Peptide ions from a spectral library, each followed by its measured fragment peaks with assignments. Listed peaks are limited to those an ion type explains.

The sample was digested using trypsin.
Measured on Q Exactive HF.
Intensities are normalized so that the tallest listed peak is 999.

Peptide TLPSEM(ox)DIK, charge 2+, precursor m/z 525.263
74.061 43 a(1)
84.045 27 imm E-18
84.081 72 imm K-17
86.097 550 imm L/I
102.055 11 imm E
129.102 128 y(1)-18
130.086 64 y(1)-17
147.112 176 y(1)
157.097 48 internal-PS-28
185.092 38 internal-PS
187.144 999 a(2)
201.122 81 internal-DI-28
215.139 91 b(2)
229.118 15 internal-DI
242.185 10 y(2)-18
260.197 231 y(2)
263.068 13 internal-M(ox)D
296.123 17 internal-PSE-18
314.134 26 internal-PSE
375.224 11 y(3)
386.196 50 y(7)-64(2+)
418.196 137 y(7)(2+)
458.257 27 y(4)-64
461.171 13 internal-PSEM(ox)
479.143 35 internal-SEM(ox)D
522.259 15 y(4)
576.197 181 internal-PSEM(ox)D
587.304 10 y(5)-64
651.298 14 y(5)
674.335 83 y(6)-64
689.276 17 internal-PSEM(ox)DI
738.334 121 y(6)
771.389 178 y(7)-64
835.384 100 y(7)
Posterior probability: 0.99